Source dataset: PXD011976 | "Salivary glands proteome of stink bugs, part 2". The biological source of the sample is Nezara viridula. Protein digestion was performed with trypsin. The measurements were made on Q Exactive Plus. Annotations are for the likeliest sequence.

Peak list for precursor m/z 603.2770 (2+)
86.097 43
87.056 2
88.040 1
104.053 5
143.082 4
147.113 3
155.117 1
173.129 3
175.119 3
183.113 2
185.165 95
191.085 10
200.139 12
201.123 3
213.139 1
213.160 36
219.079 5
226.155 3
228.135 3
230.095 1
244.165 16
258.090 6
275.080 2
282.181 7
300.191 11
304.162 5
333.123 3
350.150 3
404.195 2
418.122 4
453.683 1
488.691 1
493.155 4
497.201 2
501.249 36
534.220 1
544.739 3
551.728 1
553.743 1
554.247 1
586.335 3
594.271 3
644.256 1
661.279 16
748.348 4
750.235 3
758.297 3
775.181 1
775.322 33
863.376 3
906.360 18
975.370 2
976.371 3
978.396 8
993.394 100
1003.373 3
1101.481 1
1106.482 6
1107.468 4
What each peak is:
immonium L/I 86.097
immonium N 87.056
immonium M 104.053
y1 147.113
int. LS-CO 173.129
int. LS-H2O 183.113
a2 185.165
int. SM-CO 191.085
int. LS 201.123
b2 213.160
int. SM 219.079
y2-H2O 226.155
int. C[Carbamidomethyl]P-CO 230.095
y2 244.165
int. C[Carbamidomethyl]P 258.090
int. NC[Carbamidomethyl] 275.080
b3-H2O 282.181
b3 300.191
int. SMN 333.123
y3 404.195
int. C[Carbamidomethyl]PC[Carbamidomethyl] 418.122
y7++ 453.683
y8-NH3++ 488.691
int. SMNC[Carbamidomethyl] 493.155
y8++ 497.201
y4 501.249
y9-H2O++ 544.739
y9++ 553.743
y9++ isotope 554.247
precursor-H2O++ 594.271
y5-NH3 644.256
y5 661.279
y6-NH3 758.297
y6 775.322
y7 906.360
y8-NH3 976.371
y8 993.394
y9 1106.482
What it could be:
1. VLSMNC[Carbamidomethyl]PC[Carbamidomethyl]PK (firm)
PTMs: carbamidomethylation on C6 and carbamidomethylation on C8 | Chemical formula: C49H84N14O15S3 | Precursor mass error: -0.7 ppm | Intensity explained: 88% | Bonds covered: 9 of 9 | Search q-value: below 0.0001 | Protein's organism: Nezara viridula | Observed mass: 1204.539 Da | Order taken from the database: none